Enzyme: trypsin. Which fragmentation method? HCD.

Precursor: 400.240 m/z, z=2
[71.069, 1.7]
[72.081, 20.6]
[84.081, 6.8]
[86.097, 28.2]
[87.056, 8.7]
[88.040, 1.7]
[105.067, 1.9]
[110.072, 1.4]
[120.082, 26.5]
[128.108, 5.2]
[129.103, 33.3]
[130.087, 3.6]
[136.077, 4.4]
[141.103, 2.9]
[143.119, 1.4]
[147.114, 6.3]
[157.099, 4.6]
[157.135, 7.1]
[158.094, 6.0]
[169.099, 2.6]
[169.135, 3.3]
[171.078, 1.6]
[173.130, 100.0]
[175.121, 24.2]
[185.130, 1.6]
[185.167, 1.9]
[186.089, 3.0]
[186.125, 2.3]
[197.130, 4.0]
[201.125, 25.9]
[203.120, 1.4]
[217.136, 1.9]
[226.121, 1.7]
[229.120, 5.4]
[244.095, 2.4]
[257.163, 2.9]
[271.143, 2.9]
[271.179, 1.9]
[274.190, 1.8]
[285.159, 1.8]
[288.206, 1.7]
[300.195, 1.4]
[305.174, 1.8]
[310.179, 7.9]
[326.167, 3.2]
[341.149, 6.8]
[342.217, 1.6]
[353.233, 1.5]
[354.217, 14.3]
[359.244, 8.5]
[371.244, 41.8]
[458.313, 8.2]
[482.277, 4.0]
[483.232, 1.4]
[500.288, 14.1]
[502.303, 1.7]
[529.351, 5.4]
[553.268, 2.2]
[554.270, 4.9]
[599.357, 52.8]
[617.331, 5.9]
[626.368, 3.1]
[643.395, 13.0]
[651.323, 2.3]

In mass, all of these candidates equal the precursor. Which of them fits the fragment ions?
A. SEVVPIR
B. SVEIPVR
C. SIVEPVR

C

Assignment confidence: confident, 99%
Interpreted peaks:
72.081	imm. V
86.097	imm. L/I
158.094	y1-NH3
169.135	internal PV-CO
173.130	a2
175.121	y1
197.130	internal PV
201.125	b2
229.120	internal VE
257.163	y2-NH3
274.190	y2
300.195	b3
353.233	y3-H2O
354.217	y3-NH3
371.244	y3
482.277	y4-H2O
500.288	y4
599.357	y5